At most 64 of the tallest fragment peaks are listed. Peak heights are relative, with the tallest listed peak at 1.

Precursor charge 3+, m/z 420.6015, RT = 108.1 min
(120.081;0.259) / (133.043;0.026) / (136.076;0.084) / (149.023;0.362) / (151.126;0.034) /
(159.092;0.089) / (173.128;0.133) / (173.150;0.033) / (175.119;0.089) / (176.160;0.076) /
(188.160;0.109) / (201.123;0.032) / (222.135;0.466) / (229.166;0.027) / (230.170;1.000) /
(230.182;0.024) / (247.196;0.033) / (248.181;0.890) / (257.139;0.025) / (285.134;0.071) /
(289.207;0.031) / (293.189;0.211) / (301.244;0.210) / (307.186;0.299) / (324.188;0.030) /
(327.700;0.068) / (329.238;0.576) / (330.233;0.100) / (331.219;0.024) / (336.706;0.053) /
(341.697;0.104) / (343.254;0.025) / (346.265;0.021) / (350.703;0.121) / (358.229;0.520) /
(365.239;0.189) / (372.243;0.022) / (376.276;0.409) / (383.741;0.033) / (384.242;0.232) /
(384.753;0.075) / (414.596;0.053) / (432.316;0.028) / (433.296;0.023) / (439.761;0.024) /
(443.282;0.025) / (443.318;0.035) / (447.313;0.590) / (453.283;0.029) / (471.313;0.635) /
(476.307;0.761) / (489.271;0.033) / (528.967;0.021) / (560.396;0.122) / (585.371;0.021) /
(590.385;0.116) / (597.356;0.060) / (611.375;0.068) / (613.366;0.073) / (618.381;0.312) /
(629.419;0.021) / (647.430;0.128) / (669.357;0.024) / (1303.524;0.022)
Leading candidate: (+229.16)-VFHSLAK(+229.16) - 99%
Precursor mass error: +1.8 ppm; Explained intensity: 46%; Bond coverage: 6 of 6; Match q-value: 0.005; Taxon: Homo sapiens
Annotated peaks: 230.17 cleaved tag, 476.31 b2, 447.31 y2, 329.24 b1, 376.28 y1, 307.19 b3 2+, 120.08 immonium F, 301.24 a1, 647.43 y4, 560.40 y3, 350.70 b4 2+, 341.70 b4-H2O 2+, 613.37 b3, 414.60 precursor-H2O 3+, 383.74 y5-H2O 2+, 585.37 a3, 629.42 y4-H2O

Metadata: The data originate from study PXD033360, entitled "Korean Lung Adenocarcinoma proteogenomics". The sample derives from Homo sapiens. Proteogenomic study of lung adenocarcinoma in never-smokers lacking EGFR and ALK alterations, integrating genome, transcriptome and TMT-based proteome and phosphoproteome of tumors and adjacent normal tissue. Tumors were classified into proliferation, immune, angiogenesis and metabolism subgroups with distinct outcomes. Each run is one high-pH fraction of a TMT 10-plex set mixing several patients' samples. Conditions of this sample: material: lung tissue; clinical group: never-smoker lung adenocarcinoma without EGFR or ALK alteration; extract: tryptic peptides, high-pH reversed-phase fraction, global proteome; fraction: 2. The protein sample was treated with trypsin for digestion. Instrument: Q Exactive, HCD.